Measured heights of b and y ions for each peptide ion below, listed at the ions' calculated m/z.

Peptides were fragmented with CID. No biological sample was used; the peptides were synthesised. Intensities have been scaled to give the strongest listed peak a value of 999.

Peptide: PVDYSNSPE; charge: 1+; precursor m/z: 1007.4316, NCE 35
312.155 20 b(3)
475.219 50 b(4)
533.220 30 y(5)
562.251 50 b(5)
676.294 90 b(6)
696.284 160 y(6)
763.326 999 b(7)
860.378 30 b(8)

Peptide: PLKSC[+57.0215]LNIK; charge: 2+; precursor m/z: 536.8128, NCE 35
211.144 205 b(2)
244.166 51 y(4)++
260.197 77 y(2)
339.239 128 b(3)
374.240 51 y(3)
407.218 51 b(7)++
426.271 51 b(4)
431.744 871 y(7)++
463.760 128 b(8)++
487.324 179 y(4)
488.286 333 y(8)++
586.302 26 b(5)
647.354 154 y(5)
699.386 51 b(6)
734.387 999 y(6)
813.429 307 b(7)
862.482 794 y(7)
926.513 563 b(8)
975.566 77 y(8)

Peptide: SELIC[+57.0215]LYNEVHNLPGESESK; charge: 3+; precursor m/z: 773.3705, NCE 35
330.166 130 b(3)
367.172 70 y(7)++
443.250 90 b(4)
450.219 10 y(4)
549.265 30 y(10)++
598.799 30 y(11)++
603.281 40 b(5)
636.284 30 y(6)
663.320 70 y(12)++
679.824 10 b(11)++
716.365 50 b(6)
720.342 140 y(13)++
733.336 500 y(7)
736.846 150 b(12)++
793.388 290 b(13)++
801.873 270 y(14)++
841.914 20 b(14)++
858.415 170 y(15)++
870.425 10 b(15)++
879.428 30 b(7)
934.946 10 b(16)++
938.431 999 y(16)++
993.471 20 b(8)
994.973 420 y(17)++
1042.983 20 b(18)++
1051.515 340 y(18)++
1122.514 10 b(9)
1585.768 20 b(13)

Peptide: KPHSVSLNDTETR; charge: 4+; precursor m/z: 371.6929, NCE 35
175.119 30 y(1)
225.627 10 b(4)++
226.155 100 b(2)
250.482 20 b(7)+++
253.632 50 y(4)++
275.161 20 b(5)++
276.167 120 y(2)
288.496 30 b(8)+++
311.146 20 y(5)++
318.677 10 b(6)++
326.838 70 b(9)+++
360.521 509 b(10)+++
363.214 999 b(3)
375.219 40 b(7)++
403.535 140 b(11)+++
405.209 470 y(3)
420.206 20 y(11)+++
424.709 100 y(7)++
432.240 100 b(8)++
437.218 30 b(12)+++
450.246 20 b(4)
452.557 90 y(12)+++
489.754 400 b(9)++
506.257 50 y(4)
540.278 50 b(10)++
621.284 10 y(5)

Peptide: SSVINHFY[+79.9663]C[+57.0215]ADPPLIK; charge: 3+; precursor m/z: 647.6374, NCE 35
274.140 30 b(3)
284.197 50 y(5)++
341.710 20 y(6)++
377.229 10 y(7)++
387.224 30 b(4)
457.244 100 y(8)++
470.334 20 y(4)
501.267 30 b(5)
514.716 70 b(8)++
567.386 999 y(5)
578.759 40 y(9)++
594.731 240 b(9)++
630.249 340 b(10)++
638.326 370 b(6)
682.413 260 y(6)
687.763 470 b(11)++
720.823 60 y(11)++
736.289 20 b(12)++
753.451 180 y(7)
777.844 270 y(12)++
784.816 10 b(13)++
785.394 50 b(7)
834.386 699 y(13)++
841.358 70 b(14)++
883.920 569 y(14)++
897.900 170 b(15)++
913.481 110 y(8)
927.436 30 y(15)++
1028.424 110 b(8)
1156.511 40 y(9)
1188.454 10 b(9)
1374.518 20 b(11)

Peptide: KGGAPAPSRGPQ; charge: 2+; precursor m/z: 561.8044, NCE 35
186.124 20 b(2)
244.129 30 y(2)
301.151 30 y(3)
314.182 200 b(4)
321.172 30 y(6)++
405.217 90 y(8)++
411.235 30 b(5)
440.735 20 y(9)++
457.252 10 y(4)
482.272 120 b(6)
488.770 70 b(11)++
497.757 60 y(11)++
544.284 100 y(5)
641.337 290 y(6)
712.374 50 y(7)
809.426 999 y(8)
822.458 30 b(9)
880.464 40 y(9)
937.485 80 y(10)
994.506 260 y(11)